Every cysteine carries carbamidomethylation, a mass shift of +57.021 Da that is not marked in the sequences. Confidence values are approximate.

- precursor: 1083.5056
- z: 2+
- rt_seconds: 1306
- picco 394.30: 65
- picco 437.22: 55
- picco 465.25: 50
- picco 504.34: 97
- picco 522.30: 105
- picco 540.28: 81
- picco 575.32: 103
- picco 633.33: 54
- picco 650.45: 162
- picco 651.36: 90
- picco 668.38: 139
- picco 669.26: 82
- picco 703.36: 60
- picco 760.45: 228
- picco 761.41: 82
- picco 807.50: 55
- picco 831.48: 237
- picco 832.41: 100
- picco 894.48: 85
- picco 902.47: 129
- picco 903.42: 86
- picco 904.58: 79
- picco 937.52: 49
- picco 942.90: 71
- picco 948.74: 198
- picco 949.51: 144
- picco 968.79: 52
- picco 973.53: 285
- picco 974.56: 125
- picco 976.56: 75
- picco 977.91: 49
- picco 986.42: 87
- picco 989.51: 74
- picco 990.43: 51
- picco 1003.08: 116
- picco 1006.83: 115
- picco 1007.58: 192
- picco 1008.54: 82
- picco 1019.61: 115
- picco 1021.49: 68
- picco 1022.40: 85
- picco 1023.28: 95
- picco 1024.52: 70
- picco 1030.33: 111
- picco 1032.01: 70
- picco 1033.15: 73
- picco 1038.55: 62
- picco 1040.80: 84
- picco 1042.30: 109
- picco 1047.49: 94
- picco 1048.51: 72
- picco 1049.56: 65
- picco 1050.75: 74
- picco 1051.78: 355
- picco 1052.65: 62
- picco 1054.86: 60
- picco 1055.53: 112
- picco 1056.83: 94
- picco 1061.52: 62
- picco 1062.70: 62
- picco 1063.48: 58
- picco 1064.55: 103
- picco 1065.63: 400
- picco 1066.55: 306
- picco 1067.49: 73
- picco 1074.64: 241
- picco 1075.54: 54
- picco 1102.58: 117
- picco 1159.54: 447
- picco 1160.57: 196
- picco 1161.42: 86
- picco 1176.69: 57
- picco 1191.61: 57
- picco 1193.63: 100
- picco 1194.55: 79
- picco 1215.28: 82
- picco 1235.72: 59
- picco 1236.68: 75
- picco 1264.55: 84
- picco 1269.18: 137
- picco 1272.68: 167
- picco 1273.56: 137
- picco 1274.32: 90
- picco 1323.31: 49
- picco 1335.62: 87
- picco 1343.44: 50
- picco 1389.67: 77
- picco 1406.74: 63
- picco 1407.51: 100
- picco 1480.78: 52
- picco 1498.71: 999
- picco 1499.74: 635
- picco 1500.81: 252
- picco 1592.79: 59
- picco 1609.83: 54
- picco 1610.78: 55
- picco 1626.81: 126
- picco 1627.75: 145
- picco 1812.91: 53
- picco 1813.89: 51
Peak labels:
  504.34 y4
  522.30 b7-H2O
  540.28 b7
  575.32 y5
  650.45 b8-H2O
  668.38 b8
  703.36 y7
  760.45 y8
  761.41 y8 13C
  831.48 y9
  832.41 y9 13C
  894.48 b10
  902.47 y10
  903.42 y10 13C
  973.53 y11
  974.56 y11 13C
  989.51 b11-H2O
  1007.58 b11
  1008.54 b11 13C
  1047.49 b12-NH3
  1048.51 b12-NH3 13C
  1064.55 b12
  1074.64 prec-H2O^2+
  1102.58 y12
  1159.54 y13
  1160.57 y13 13C
  1176.69 b13-NH3
  1193.63 b13
  1194.55 b13 13C
  1236.68 a14
  1264.55 b14
  1272.68 y14
  1273.56 y14 13C
  1335.62 b15
  1389.67 b16-NH3
  1406.74 b16
  1480.78 y16-H2O
  1498.71 y16
  1499.74 y16 13C
  1609.83 y17-NH3
  1610.78 y17-NH3 13C
  1626.81 y17
  1627.75 y17 13C
  1812.91 y19
  1813.89 y19 13C
Plausible peptides:
* GPGAAGEQPELGEAAAGGAAEEAR, very high
Chemical formula: C88H140N28O36
Error: -0.9 ppm
Share of listed intensity explained: 56%
Bond coverage: 13 of 23
Protein: Golgi resident protein GCP60 (ACBD3, F7CP01)
Residues: 50-73
Stretches of unproven order: G1-A5, G6-E7, P9-E10, G18-A19, E21-R24

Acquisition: The sample derives from Equus caballus. The study characterizes oxytocinase (LNPEP) and oxytocin (OXT) in mares across reproductive states and tissues. For LC-MS/MS, SDS-PAGE gel bands at the expected molecular weights of LNPEP (about 115-150 kDa) and OXT (about 10-17 kDa) were excised from equine tissue extracts to confirm protein identity. The digest was prepared with trypsin. The measurements were made on Orbitrap Fusion. Low-resolution MS/MS; allow 0.5 m/z on fragment masses.